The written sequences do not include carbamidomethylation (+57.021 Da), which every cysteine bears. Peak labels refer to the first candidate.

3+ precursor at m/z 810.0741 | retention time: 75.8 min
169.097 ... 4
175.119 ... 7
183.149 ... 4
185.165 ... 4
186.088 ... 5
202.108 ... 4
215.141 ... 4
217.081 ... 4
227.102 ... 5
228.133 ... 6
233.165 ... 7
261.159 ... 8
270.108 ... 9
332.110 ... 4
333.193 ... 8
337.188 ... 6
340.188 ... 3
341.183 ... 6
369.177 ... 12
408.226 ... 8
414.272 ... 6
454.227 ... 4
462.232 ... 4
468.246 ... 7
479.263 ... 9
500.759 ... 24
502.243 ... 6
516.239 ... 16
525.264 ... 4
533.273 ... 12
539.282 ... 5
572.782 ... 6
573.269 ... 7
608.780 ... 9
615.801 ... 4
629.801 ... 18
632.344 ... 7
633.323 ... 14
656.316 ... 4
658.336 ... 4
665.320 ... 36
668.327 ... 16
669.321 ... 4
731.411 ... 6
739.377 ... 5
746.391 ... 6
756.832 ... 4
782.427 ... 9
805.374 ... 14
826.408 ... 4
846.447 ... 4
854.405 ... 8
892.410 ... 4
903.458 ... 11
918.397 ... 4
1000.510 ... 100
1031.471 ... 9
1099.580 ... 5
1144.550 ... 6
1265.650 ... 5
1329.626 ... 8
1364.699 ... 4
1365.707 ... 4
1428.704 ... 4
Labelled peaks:
m/z 333.193: y2
m/z 462.232: y3
m/z 533.273: y4
m/z 632.344: y5
m/z 731.411: y6
m/z 903.458: y8
m/z 1000.510: y9
m/z 500.759: y9++
m/z 1099.580: y10
m/z 261.159: b2
m/z 658.336: b5
m/z 805.374: b6
m/z 1031.471: b8
m/z 516.239: b8++
m/z 1144.550: b9
m/z 572.782: b9++
m/z 629.801: b10++
m/z 1329.626: b11
m/z 665.320: b11++
m/z 1428.704: b12
m/z 656.316: b11-H2O++
m/z 1364.699: b12-CH4SO
m/z 233.165: a2
m/z 186.088: NA internal
m/z 227.102: PE internal
m/z 228.133: LN internal
m/z 270.108: PGD internal
m/z 340.188: PEL internal
m/z 369.177: VPGD internal
m/z 454.227: PELN internal
m/z 468.246: PGDVV internal
m/z 525.264: PELNA internal
m/z 539.282: PGDVVA internal
m/z 1365.707: b12-CH4SO isotope
Hits:
#1 IFLHM(+15.99)M(+15.99)PELNAVPGDVVAEWK (near certain)
Chemical formula: C111H170N26O31S2
Calculated mass: 2427.1967 Da
Protein: Acetyl-CoA carboxylase, partial (ACC, D7FZG6)
Location: 206-226
Species: Ectocarpus siliculosus
Order taken from the database: I1-F2, L3-M5, P7-E8, G14-D15, W20-K21

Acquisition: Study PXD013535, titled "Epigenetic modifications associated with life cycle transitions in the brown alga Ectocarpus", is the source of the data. Species: Ectocarpus siliculosus. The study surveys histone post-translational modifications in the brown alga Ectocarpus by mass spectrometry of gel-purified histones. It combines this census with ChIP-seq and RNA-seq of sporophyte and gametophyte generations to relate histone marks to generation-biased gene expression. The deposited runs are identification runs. Sample details: strain: Ec32; material: histones from isolated nuclei; extract: acid-extracted histones, SDS-PAGE gel band, protease digest. The digest was prepared with trypsin. MS2 spectra: HCD, acquired on Q Exactive HF-X.